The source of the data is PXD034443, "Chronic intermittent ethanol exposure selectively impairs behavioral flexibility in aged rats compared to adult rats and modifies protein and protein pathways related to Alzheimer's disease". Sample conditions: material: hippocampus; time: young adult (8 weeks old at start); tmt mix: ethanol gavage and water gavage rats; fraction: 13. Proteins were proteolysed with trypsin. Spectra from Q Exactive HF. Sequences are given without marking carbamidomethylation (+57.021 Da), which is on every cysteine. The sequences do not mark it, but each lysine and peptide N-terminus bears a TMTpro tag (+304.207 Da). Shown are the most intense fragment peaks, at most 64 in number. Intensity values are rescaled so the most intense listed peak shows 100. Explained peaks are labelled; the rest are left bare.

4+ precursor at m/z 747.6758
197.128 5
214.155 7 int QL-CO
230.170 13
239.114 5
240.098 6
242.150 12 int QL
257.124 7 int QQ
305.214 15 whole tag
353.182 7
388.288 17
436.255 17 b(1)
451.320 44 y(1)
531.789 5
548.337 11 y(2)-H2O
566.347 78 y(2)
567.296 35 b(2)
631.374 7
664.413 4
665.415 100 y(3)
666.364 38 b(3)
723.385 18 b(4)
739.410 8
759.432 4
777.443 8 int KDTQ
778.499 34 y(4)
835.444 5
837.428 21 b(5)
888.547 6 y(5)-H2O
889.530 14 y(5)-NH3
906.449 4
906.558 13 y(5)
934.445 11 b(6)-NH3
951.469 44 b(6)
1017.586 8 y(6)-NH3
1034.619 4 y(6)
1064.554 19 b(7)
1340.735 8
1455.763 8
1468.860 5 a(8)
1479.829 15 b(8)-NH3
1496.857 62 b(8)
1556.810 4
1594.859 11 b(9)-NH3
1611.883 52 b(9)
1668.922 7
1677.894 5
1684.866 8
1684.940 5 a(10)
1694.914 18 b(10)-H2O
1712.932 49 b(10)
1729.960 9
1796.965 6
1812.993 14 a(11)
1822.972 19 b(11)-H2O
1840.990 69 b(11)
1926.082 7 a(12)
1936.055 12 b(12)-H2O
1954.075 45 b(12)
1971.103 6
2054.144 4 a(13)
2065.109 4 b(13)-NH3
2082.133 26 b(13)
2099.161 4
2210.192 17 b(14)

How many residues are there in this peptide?
Length: 18 residues.

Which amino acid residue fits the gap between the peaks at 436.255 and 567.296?
Difference 131.041, in line with methionine (M) (residue mass 131.040).

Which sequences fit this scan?
MMVGNNLKDTQLQQIVDK
Confidence: confident
Not ruled out: none

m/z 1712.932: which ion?
m/z 1712.932 is assigned as b(10), that is, the first 10 residues (MMVGNNLKDT), charge 1+.

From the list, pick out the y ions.
y1, y2, y3, y4, y5 and y6.